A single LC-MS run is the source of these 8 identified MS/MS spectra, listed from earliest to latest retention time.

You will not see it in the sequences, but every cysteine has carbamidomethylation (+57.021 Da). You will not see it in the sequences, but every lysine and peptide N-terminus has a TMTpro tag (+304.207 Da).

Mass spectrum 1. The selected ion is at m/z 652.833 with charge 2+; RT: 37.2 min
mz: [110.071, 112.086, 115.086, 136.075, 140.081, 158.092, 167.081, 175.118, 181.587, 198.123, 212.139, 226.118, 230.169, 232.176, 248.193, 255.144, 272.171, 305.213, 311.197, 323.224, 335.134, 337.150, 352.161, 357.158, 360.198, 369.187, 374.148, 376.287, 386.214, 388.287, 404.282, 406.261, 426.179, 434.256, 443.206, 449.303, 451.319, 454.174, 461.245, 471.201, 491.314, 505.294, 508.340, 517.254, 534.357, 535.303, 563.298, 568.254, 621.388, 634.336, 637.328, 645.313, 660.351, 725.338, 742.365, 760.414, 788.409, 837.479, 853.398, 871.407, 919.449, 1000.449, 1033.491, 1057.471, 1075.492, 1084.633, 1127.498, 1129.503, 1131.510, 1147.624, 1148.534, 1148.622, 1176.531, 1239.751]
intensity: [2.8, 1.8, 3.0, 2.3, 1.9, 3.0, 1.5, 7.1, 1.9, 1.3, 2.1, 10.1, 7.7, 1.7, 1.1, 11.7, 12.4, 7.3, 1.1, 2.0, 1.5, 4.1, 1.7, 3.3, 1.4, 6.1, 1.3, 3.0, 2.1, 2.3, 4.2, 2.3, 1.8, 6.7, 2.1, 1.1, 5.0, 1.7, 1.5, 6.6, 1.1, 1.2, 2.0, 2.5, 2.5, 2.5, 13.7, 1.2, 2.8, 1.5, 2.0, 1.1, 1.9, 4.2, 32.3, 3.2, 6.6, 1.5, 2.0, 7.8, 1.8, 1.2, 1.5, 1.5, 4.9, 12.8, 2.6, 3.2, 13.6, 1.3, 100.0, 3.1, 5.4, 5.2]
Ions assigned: 112.086 imm(R-NH3); 158.092 y1-NH3; 175.118 y1; 255.144 y2-NH3; 272.171 y2; 305.213 tag ion; 357.158 int PQM; 369.187 y3-NH3; 374.148 int QMN; 386.214 y3; 406.261 a1; 434.256 b1; 471.201 int PQMN; 517.254 y4; 535.303 a2; 563.298 b2; 568.254 int PQMNP; 645.313 y5; 660.351 b3; 725.338 y6-NH3; 742.365 y6; 760.414 a4; 788.409 b4; 853.398 y7-H2O; 871.407 y7; 919.449 b5; 1033.491 b6
Interpretation: EEPQMNPR, 0.99
Molecular formula: C48[13C]7H90N14[15N]2O18S
Theoretical neutral mass: 1303.6515 Da
Intensity explained: 39%
Precursor neutral mass: 1303.651 Da

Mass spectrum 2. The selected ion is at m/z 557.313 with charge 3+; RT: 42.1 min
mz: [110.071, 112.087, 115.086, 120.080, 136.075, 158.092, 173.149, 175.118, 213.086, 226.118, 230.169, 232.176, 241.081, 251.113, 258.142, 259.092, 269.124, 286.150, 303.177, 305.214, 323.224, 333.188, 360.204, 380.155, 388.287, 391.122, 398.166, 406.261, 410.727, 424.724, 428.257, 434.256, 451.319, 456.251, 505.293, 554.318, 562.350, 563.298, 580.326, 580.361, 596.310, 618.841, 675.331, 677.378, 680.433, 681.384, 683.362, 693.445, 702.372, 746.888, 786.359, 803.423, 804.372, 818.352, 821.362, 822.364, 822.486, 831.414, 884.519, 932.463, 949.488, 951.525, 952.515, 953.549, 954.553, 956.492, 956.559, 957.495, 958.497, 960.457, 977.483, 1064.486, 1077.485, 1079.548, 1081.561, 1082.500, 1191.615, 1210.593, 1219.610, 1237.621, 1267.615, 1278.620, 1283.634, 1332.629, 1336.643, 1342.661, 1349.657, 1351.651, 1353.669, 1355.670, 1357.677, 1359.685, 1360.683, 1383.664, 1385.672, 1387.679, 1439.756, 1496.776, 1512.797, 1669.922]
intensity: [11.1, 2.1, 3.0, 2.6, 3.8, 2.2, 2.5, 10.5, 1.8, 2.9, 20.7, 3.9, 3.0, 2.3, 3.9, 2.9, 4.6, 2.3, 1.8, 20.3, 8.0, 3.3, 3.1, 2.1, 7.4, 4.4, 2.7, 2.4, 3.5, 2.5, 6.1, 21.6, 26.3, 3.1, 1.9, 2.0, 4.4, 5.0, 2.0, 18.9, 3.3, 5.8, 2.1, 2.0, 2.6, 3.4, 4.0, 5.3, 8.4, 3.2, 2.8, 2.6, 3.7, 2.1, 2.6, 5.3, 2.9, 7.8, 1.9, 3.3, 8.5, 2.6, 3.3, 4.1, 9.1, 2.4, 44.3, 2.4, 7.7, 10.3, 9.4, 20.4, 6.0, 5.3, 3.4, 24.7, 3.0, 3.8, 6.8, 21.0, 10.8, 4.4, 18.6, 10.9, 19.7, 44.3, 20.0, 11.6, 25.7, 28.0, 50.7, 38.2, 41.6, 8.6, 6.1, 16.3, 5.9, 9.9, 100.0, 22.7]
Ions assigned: 112.087 imm(R-NH3); 305.214 tag ion; 360.204 b3 2+; 406.261 a1; 424.724 b4 2+; 434.256 b1; 451.319 y1; 554.318 y6 2+; 562.350 y2-H2O; 563.298 b2; 580.361 y2; 618.841 y7 2+; 693.445 y3; 702.372 b3-NH3; 822.486 y4; 831.414 b4-NH3; 949.488 a5; 951.525 y5; 960.457 b5-NH3; 977.483 b5; 1191.615 a7; 1219.610 b7; 1669.922 precursor
Interpretation: EEREEIEK, 0.90
Molecular formula: C59[13C]14H122N14[15N]4O25
Theoretical neutral mass: 1668.9180 Da
Intensity explained: 20%
Precursor neutral mass: 1668.917 Da

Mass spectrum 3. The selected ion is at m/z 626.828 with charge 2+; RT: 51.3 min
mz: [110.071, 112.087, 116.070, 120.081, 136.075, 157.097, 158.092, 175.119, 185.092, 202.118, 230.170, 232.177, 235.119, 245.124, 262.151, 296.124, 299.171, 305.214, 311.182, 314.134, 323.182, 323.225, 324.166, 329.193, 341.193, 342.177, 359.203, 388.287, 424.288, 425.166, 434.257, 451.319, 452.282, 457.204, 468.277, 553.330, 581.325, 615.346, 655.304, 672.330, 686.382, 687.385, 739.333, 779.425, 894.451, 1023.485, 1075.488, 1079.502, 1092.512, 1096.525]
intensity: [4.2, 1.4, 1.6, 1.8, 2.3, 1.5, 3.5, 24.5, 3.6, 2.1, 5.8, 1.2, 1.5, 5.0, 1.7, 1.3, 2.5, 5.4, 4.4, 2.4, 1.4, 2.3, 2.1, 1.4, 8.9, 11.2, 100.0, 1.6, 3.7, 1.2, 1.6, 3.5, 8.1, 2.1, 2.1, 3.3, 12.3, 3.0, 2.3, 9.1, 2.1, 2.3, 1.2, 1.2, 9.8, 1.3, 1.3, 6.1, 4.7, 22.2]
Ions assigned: 112.087 imm(R-NH3); 120.081 imm(F); 157.097 int PS-CO; 158.092 y1-NH3; 175.119 y1; 185.092 int PS; 245.124 y2-NH3; 262.151 y2; 296.124 int PTD-H2O; 305.214 tag ion; 314.134 int PTD; 341.193 y3-H2O; 342.177 y3-NH3; 359.203 y3; 424.288 a1; 452.282 b1; 457.204 y4-NH3; 553.330 a2; 581.325 b2; 655.304 y6-NH3; 672.330 y6; 779.425 b4; 894.451 b5
Interpretation: FEPTDPSR, 0.99
Molecular formula: C49[13C]7H86N12[15N]2O18
Theoretical neutral mass: 1251.6420 Da
Intensity explained: 72%
Precursor neutral mass: 1251.641 Da

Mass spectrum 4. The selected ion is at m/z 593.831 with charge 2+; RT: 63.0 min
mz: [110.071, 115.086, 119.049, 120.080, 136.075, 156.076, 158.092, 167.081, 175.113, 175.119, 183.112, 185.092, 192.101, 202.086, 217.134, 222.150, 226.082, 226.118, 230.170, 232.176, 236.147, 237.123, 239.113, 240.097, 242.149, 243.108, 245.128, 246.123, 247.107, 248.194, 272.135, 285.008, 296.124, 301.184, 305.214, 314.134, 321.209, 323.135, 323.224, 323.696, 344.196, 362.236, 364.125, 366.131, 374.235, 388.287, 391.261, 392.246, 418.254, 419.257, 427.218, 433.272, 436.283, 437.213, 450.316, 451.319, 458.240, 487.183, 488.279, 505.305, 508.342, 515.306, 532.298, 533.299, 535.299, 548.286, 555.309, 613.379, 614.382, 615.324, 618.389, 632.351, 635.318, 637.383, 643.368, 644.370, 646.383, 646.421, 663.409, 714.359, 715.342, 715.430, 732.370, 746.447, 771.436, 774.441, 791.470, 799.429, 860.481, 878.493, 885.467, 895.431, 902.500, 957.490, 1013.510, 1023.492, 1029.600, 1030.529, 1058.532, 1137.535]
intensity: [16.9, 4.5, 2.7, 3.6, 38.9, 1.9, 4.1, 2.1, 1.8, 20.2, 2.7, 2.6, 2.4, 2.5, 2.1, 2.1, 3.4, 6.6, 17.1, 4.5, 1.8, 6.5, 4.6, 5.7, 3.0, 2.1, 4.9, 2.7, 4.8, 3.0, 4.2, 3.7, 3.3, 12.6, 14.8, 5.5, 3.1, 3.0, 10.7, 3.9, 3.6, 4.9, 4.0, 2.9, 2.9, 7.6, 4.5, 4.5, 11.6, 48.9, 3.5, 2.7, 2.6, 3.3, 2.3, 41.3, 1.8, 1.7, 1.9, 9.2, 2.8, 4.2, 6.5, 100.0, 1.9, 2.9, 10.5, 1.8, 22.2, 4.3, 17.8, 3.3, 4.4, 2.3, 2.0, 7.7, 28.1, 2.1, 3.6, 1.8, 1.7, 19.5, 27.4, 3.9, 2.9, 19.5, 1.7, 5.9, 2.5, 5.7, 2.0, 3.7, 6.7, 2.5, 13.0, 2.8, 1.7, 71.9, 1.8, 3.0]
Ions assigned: 120.080 imm(F); 136.075 imm(Y); 158.092 y1-NH3; 175.119 y1; 272.135 y2-NH3; 305.214 tag ion; 392.246 b1; 535.299 y4; 555.309 b2; 615.324 y5-NH3; 632.351 y5; 771.436 a4; 799.429 b4
Interpretation: SYPFVNR, 0.90
Molecular formula: C49[13C]7H84N12[15N]2O14
Theoretical neutral mass: 1185.6467 Da
Intensity explained: 14%
Precursor neutral mass: 1185.647 Da
Looks chimeric with: NPQNQYPSELMR (3+, m/z 594.30): 548.286 y4; 635.318 y5; 644.370 b3; 732.370 y6; 895.431 y7; 1023.492 y8; 1137.535 y9

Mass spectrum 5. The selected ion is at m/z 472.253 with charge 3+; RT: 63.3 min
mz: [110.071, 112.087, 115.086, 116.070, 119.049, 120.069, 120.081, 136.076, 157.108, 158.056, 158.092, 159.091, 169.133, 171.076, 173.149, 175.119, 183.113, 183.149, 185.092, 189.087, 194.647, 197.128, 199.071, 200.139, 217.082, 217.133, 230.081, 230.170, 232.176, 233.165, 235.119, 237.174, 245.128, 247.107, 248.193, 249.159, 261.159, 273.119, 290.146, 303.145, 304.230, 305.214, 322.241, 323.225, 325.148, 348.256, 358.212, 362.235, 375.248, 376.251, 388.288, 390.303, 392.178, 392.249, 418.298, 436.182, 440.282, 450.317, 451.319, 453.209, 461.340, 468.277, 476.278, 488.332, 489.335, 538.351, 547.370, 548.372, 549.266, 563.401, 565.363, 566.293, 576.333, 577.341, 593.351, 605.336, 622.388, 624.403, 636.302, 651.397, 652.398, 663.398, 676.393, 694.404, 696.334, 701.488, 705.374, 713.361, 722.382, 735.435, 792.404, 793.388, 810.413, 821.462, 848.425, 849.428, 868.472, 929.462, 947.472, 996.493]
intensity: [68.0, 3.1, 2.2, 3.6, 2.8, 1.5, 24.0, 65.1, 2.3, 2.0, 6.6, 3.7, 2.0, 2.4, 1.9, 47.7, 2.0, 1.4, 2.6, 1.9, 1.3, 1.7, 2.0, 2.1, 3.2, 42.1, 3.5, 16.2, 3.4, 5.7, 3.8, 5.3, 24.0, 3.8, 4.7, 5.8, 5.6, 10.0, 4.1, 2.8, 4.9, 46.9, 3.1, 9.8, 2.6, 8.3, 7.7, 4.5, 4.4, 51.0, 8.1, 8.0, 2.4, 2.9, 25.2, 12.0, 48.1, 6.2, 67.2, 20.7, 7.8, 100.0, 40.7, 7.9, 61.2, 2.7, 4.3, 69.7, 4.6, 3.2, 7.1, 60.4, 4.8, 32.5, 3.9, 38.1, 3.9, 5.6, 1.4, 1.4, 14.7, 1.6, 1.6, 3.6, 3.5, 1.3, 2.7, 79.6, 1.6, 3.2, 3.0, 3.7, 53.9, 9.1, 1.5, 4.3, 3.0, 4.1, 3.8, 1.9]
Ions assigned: 110.071 imm(H); 112.087 imm(R-NH3); 120.081 imm(F); 136.076 imm(Y); 157.108 y1-H2O; 158.092 y1-NH3; 175.119 y1; 217.133 int PF-CO; 233.165 int FL-CO; 235.119 int HP; 245.128 int PF; 261.159 int FL; 273.119 y2-NH3; 290.146 y2; 305.214 tag ion; 358.212 int PFL; 392.178 int LYD; 436.182 y3-NH3; 440.282 a1; 453.209 y3; 468.277 b1; 549.266 y4-NH3; 566.293 y4; 577.341 a2; 605.336 b2; 636.302 int PFLYD; 696.334 y5-NH3; 713.361 y5; 792.404 y6-H2O; 793.388 y6-NH3; 810.413 y6; 929.462 y7-H2O; 947.472 y7
Interpretation: YHPFLYDR, 0.99
Molecular formula: C62[13C]7H96N14[15N]2O16
Theoretical neutral mass: 1413.7366 Da
Intensity explained: 60%
Precursor neutral mass: 1413.737 Da

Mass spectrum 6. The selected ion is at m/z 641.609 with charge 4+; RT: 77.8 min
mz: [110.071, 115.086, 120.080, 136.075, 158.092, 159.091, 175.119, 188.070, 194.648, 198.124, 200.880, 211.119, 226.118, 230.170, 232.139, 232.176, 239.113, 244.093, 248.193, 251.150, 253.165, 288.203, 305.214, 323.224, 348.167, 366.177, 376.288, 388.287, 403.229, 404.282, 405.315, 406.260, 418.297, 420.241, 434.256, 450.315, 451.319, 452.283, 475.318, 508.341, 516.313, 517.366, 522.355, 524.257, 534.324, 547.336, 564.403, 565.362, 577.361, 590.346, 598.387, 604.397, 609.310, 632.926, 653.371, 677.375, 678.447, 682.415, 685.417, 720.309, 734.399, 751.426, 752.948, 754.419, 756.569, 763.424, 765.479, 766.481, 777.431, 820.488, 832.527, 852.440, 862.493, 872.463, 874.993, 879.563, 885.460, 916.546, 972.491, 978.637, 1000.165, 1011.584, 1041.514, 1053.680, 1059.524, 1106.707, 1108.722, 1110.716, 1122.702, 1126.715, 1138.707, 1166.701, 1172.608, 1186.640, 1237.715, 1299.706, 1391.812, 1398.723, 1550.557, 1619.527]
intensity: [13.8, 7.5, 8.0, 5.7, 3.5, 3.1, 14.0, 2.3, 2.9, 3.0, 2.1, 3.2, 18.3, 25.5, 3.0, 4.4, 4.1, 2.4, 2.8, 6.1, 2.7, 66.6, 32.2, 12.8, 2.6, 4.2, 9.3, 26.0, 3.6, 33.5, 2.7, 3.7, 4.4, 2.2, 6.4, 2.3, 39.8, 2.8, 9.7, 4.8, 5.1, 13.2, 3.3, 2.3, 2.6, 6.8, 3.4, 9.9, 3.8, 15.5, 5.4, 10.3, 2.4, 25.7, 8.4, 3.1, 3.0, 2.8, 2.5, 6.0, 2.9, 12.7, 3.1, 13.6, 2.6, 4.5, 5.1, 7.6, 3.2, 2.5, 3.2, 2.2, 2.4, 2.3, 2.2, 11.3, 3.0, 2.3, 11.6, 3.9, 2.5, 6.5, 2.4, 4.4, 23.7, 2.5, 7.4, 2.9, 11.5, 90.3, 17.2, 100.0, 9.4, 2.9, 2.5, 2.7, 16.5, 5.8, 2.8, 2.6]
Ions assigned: 110.071 imm(H); 158.092 y1-NH3; 175.119 y1; 288.203 y2; 305.214 tag ion; 366.177 int HID; 376.288 a1; 403.229 y3; 404.282 b1; 475.318 b2; 516.313 y4; 577.361 int SGK; 590.346 b3; 653.371 y5; 677.375 b4; 734.399 b5; 752.948 b9 2+; 754.419 y6; 885.460 y7; 972.491 y8; 1041.514 y9-H2O; 1059.524 y9; 1138.707 a6; 1166.701 b6; 1172.608 y10; 1186.640 b17-NH3 2+; 1391.812 b8
Interpretation: VADSGKPQLSSMTHIDIR, 0.99
Molecular formula: C98[13C]14H189N27[15N]4O34S
Theoretical neutral mass: 2562.4085 Da
Intensity explained: 45%
Precursor neutral mass: 2562.407 Da

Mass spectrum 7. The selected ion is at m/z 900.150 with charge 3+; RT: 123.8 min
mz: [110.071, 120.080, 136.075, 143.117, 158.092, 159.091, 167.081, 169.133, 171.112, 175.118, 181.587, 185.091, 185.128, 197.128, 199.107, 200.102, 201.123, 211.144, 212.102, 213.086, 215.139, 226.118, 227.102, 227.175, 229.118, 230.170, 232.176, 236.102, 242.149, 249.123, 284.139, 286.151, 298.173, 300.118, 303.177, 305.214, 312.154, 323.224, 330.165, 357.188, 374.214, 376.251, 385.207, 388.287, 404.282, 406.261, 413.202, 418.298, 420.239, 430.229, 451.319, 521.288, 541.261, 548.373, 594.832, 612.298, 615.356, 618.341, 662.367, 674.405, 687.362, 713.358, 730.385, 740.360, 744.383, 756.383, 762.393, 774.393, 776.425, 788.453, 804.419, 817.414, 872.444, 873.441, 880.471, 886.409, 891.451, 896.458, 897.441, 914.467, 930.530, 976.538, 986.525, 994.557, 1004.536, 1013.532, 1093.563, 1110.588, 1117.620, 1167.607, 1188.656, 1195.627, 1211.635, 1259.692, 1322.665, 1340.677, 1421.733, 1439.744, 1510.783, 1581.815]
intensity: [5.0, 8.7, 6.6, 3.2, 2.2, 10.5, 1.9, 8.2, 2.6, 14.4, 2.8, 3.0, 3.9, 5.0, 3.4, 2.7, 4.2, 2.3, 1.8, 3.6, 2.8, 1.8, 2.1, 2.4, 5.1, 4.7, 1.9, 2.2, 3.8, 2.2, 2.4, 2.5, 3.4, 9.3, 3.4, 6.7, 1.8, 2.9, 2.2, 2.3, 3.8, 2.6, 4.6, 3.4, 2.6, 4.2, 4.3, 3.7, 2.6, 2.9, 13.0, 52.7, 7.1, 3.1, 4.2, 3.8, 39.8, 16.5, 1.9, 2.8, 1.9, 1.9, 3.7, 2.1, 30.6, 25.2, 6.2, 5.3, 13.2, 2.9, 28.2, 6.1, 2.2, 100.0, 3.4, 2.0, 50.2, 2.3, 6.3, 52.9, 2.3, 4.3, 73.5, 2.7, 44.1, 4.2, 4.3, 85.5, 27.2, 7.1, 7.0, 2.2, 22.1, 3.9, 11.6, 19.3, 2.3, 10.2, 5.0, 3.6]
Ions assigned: 143.117 int AV-CO; 158.092 y1-NH3; 159.091 imm(W); 167.081 int PS-H2O; 169.133 int PV-CO; 171.112 int AV; 175.118 y1; 185.091 int PS; 185.128 int LA; 197.128 int PV; 199.107 int TP; 200.102 int QA; 201.123 int SL; 213.086 int DP; 227.175 int LL; 229.118 int VE; 242.149 int LQ; 284.139 int PW; 286.151 y2-NH3; 298.173 int TPV; 300.118 int PSD; 303.177 y2; 305.214 tag ion; 312.154 int VET-H2O; 330.165 int VET; 357.188 y3-NH3; 374.214 y3; 406.261 b1; 413.202 int PSDL; 521.288 b2; 541.261 int PSDLQ; 612.298 int PSDLQA; 615.356 y5; 618.341 b3; 713.358 y6-NH3; 730.385 y6; 776.425 a4; 804.419 b4; 817.414 y7; 873.441 b5-H2O; 891.451 b5; 896.458 y8-H2O; 897.441 y8-NH3; 914.467 y8; 976.538 a6; 986.525 b6-H2O; 1004.536 b6; 1013.532 y9; 1093.563 y10-NH3; 1110.588 y10; 1117.620 b7; 1188.656 b8; 1211.635 y11; 1259.692 b9; 1322.665 y12-H2O; 1340.677 y12; 1421.733 y13-H2O; 1439.744 y13; 1510.783 y14; 1581.815 y15
Interpretation: TDPWSLLAAVETPVPSDLQAQR, 0.99
Molecular formula: C114[13C]7H193N29[15N]2O38
Theoretical neutral mass: 2697.4298 Da
Intensity explained: 81%
Precursor neutral mass: 2697.428 Da

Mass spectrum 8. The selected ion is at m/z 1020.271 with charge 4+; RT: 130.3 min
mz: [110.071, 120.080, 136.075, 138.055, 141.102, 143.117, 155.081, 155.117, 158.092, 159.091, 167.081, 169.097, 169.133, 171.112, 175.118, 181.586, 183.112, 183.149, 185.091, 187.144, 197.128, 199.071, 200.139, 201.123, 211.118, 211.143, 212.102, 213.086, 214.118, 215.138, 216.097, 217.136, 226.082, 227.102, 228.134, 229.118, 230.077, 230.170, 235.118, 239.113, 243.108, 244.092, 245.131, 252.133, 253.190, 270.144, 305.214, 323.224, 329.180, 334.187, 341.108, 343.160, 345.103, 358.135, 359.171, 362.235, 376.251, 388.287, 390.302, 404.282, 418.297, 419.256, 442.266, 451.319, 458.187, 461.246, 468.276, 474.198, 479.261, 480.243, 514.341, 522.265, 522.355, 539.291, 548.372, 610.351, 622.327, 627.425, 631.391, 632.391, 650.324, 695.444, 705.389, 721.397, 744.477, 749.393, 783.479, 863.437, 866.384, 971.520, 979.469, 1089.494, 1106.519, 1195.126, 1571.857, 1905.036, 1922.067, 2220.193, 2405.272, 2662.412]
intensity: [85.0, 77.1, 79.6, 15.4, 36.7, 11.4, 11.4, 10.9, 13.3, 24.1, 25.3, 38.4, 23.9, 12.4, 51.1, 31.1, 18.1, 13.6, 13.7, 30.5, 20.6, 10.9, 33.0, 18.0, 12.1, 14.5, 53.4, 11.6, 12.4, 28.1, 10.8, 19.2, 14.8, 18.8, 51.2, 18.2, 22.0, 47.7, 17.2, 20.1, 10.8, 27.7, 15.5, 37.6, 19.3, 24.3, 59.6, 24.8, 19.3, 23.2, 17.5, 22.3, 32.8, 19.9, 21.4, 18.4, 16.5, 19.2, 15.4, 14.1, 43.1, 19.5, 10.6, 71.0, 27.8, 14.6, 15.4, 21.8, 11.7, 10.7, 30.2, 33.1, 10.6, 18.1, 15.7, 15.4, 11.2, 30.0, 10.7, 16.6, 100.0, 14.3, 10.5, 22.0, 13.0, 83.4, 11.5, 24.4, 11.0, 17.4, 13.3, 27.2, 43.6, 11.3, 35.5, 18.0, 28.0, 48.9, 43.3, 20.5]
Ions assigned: 120.080 imm(F); 136.075 imm(Y); 158.092 y1-NH3; 175.118 y1; 305.214 tag ion; 343.160 int VNE; 358.135 int NQD; 359.171 y6-H2O 2+; 362.235 b1; 474.198 int MVNE; 522.265 b2; 622.327 a3; 650.324 b3; 721.397 a4; 749.393 b4; 863.437 b5; 866.384 y7; 979.469 y8; 1089.494 b7-NH3; 1106.519 b7; 1571.857 y14; 1905.036 y17-NH3; 1922.067 y17; 2220.193 y20; 2405.272 y22; 2662.412 y25
Interpretation: GCQVNQDYFASVNAPSNPPRPAIVVLLMSMVNER, 0.90
Molecular formula: C171[13C]7H286N48[15N]2O53S3
Theoretical neutral mass: 4077.0559 Da
Intensity explained: 37%
Precursor neutral mass: 4077.055 Da

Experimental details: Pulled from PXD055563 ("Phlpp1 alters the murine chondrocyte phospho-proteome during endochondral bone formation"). Sample: Mus musculus. Conditions of this sample: material: chondrocytes; extract: total protein (unenriched); fraction: 09. The peptides result from digestion with trypsin. The peptides were measured on Orbitrap Fusion Lumos.